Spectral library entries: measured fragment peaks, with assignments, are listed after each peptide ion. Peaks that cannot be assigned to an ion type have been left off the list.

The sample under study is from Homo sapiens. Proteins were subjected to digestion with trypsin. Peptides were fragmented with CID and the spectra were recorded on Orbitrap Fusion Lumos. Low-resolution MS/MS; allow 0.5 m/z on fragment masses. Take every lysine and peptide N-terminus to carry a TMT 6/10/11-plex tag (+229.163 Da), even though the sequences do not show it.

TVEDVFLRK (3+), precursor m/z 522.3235
773.38|4 b5
675.41|4 b4 M+1
674.40|43 b4
628.41|3 y3-NH3
617.98|2 y8++
595.55|3 b8++
559.33|3 b3
516.40|6 precursor-H2O+++
504.06|8 y6++
446.42|100 y5++
376.34|4 y1
Assignment confidence: confident

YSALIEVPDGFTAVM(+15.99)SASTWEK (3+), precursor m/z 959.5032
1692.79|6 b14
1593.78|4 b13
1422.70|5 b11 M+1
1421.67|9 b11
1251.43|30 b21++
1184.48|7 y8
1177.87|90 b20-H2O++
1084.76|24 b19-H2O++
1043.37|9 b18++
1038.55|6 y7 M+1
1037.53|13 y7
1006.55|42 b7 M+1
1005.52|100 b7
999.65|9 b17++
990.77|31 b17-H2O++
950.59|9 y6
936.61|19 y15++
920.78|17 b15++
911.62|8 b15-H2O++
907.46|7 b6 M+1
906.46|24 b6
880.52|8 y5 M+1
879.45|29 y5
861.49|5 y5-H2O
847.04|14 b14++
792.42|13 y4
788.68|27 b13-H2O++
777.44|13 b5
711.44|8 b11++
692.40|9 y3 M+1
691.39|32 y3
664.38|5 b4
506.40|5 y2 M+1
505.35|29 y2
376.24|27 y1
Assignment confidence: confident

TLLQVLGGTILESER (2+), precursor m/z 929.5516
1414.70|18 y13
1301.69|26 y12
1284.64|21 y12-NH3
1173.55|43 y11
1074.49|60 y10
962.45|65 y9 M+1
961.41|100 y9
954.61|15 b7
904.51|23 y8
897.63|78 b6
887.38|18 y8-NH3
869.53|14 a6
784.48|56 b5
756.54|17 a5
708.03|20 y13++
685.41|69 b4
558.36|17 b3 M+1
557.36|42 b3
444.38|43 b2
331.20|20 b1
Assignment confidence: confident

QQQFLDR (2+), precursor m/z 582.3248
990.65|6 b6 M+1
989.53|100 b6
972.48|3 b6-NH3
874.51|20 b5
806.54|13 y6
789.41|6 y6-NH3
788.36|3 y6-H2O
761.38|19 b4
614.26|20 b3
573.44|77 precursor-H2O++
551.35|12 y4 M+1
550.33|54 y4
533.38|4 y4-NH3
486.37|7 b2
358.26|11 b1
330.24|4 a1
290.18|3 y2
273.21|5 y2-NH3
Assignment confidence: confident

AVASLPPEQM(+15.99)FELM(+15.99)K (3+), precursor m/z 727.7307
1413.66|2 y9
1269.57|3 b10
1060.48|2 y6 M+1
1059.46|4 y6
995.47|2 b8 M+1
994.50|6 b8
913.51|4 y5 M+1
912.49|10 y5
903.60|10 b14++
830.07|11 b13++
812.57|2 y11++
773.55|6 b12++
766.33|4 y4 M+1
765.40|12 y4
756.02|100 y10++
708.83|7 b11++
672.40|22 b5 M+1
671.45|82 b5
654.44|5 b5-H2O M+1
653.39|9 b5-H2O
635.42|22 b10++
594.50|7 y7++
562.00|3 b9++
558.39|3 b4
524.33|3 y2 M+1
523.33|19 y2
471.28|3 b3
456.82|2 y5++
377.26|2 y1 M+1
376.32|15 y1
Assignment confidence: confident